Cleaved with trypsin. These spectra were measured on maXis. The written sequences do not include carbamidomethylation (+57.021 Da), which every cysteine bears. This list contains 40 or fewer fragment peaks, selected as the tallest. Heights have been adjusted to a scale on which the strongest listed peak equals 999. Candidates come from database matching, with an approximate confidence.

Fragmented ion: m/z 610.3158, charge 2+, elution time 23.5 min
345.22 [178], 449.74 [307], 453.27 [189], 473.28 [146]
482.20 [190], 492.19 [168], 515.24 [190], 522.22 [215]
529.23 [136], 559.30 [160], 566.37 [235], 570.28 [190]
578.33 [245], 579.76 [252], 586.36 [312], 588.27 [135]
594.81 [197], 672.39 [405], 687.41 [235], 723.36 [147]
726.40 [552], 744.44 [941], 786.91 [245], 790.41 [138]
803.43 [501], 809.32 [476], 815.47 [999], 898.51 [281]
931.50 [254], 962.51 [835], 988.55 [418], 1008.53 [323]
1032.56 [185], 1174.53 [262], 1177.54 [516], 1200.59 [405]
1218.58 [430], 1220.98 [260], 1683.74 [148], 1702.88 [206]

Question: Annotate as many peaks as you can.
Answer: 345.22: y3 | 473.28: y4 | 586.36: y5 | 687.41: y6 | 744.44: y7 | 815.47: y8 | 962.51: y9 | 898.51: y9-CH4SO

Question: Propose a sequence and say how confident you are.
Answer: AWM[+15.9949]AGTLQLGR 99%

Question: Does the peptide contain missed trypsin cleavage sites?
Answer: None present.